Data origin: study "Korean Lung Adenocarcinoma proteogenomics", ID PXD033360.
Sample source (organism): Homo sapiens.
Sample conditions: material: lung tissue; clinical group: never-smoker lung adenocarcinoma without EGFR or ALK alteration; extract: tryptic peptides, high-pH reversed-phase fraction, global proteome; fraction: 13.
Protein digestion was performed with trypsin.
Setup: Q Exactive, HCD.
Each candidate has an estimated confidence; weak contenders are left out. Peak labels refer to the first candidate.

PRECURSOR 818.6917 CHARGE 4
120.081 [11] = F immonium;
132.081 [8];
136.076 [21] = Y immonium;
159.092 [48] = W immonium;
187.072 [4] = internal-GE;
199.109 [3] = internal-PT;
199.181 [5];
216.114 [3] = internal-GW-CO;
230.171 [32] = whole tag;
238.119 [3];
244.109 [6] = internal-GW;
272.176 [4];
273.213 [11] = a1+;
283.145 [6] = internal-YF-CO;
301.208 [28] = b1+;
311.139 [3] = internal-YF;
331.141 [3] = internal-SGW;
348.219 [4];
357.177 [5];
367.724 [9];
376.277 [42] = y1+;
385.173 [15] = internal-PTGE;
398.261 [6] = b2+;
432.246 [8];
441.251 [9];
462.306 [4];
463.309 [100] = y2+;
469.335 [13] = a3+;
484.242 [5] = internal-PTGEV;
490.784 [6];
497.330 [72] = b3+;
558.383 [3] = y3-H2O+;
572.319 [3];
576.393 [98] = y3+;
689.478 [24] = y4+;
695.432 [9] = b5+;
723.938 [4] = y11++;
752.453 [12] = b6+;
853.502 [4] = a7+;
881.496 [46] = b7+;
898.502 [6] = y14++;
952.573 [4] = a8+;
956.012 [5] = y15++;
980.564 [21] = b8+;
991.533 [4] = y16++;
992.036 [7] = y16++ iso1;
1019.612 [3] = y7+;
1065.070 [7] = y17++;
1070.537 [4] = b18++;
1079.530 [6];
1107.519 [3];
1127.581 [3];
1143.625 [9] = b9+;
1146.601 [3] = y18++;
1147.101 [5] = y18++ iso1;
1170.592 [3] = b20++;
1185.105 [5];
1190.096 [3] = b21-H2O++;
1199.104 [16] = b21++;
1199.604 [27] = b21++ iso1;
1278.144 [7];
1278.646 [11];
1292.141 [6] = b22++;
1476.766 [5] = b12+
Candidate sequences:
* (tmt)-APVPTGEVYFADSFDRGTLSGWILSK(tmt)	0.99
Monoisotopic mass: 3270.7331 Da
Mass error: +1.4 ppm
Cleavages seen: 20 of 25
Neutral mass: 3270.738 Da
Order not shown by the fragments: P4-T5, S13-D15, R16-T18